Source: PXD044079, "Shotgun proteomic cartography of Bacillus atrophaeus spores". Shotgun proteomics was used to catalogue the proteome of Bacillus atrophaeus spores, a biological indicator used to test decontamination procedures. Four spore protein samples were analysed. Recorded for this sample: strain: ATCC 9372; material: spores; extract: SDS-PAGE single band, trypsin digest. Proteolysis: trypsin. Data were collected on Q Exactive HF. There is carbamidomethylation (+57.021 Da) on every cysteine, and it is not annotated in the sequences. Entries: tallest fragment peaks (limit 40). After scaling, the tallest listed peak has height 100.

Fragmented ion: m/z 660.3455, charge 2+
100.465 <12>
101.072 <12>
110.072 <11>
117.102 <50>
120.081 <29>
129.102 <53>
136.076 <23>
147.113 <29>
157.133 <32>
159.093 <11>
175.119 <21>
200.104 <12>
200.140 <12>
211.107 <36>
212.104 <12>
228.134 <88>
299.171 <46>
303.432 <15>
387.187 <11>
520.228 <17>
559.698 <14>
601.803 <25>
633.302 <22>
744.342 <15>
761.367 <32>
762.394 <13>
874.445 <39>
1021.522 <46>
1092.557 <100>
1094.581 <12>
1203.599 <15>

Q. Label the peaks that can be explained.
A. 101.072 Imm-Q, 120.081 Imm-F, 129.102 y1-H2O, 147.113 y1, 200.104 internal QA, 200.140 a2, 211.107 b2-NH3, 228.134 b2, 299.171 b3, 387.187 y3-H2O, 520.228 y4, 601.803 y10-H2O²⁺, 633.302 y5, 744.342 y6-NH3, 761.367 y6, 874.445 y7, 1021.522 y8, 1092.557 y9, 1203.599 y10-NH3

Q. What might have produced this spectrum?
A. VQAFLQLDEEK, very strong, 99%

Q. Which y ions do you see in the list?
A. y1, y4, y5, y6, y7, y8 and y9.

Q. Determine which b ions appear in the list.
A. b2 and b3.

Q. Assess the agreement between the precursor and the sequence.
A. From the calculated m/z, 660.3457, an error of -0.3 ppm follows.